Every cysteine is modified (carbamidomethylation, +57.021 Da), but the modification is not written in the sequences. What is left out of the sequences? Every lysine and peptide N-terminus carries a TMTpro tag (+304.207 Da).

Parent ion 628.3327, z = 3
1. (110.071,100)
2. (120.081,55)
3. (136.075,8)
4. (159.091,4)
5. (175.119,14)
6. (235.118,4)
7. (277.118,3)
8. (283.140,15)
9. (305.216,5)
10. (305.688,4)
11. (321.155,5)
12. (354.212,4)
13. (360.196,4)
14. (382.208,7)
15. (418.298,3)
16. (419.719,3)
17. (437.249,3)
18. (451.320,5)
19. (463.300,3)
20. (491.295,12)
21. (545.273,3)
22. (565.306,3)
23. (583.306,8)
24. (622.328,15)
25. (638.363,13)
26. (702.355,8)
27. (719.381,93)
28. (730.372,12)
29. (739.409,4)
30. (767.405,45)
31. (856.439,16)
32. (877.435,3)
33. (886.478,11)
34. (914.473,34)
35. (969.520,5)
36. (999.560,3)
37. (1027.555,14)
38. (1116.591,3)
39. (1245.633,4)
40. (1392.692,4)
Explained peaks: 175.119 = y1; 437.249 = y3; 565.306 = y4; 622.328 = y5; 719.381 = y6; 360.196 = y6++; 856.439 = y7; 969.520 = y8; 1116.591 = y9; 1245.633 = y10; 1392.692 = y11; 491.295 = b1; 638.363 = b2; 767.405 = b3; 914.473 = b4; 1027.555 = b5; 321.155 = y2-NH3; 702.355 = y6-NH3; 463.300 = a1; 739.409 = a3; 886.478 = a4; 999.560 = a5; 235.118 = HP internal; 277.118 = FE internal; 283.140 = PGQ internal; 382.208 = PGQV internal; 545.273 = PGQVY internal; 110.071 = imm(H); 120.081 = imm(F); 136.075 = imm(Y); 159.091 = imm(W); 305.216 = cleaved tag
Interpretation: WFEFLHPGQVYR (99%)
PTMs: only the fixed ones; Chemical formula: C86[13C]7H128N20[15N]2O20; Mass error: -4.7 ppm; Intensity explained: 92%

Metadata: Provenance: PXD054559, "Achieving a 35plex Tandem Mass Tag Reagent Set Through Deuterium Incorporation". This sample is of Homo sapiens origin. Experimental condition: material: cells. Digestion of the proteins employed trypsin. How were the ions fragmented? By HCD.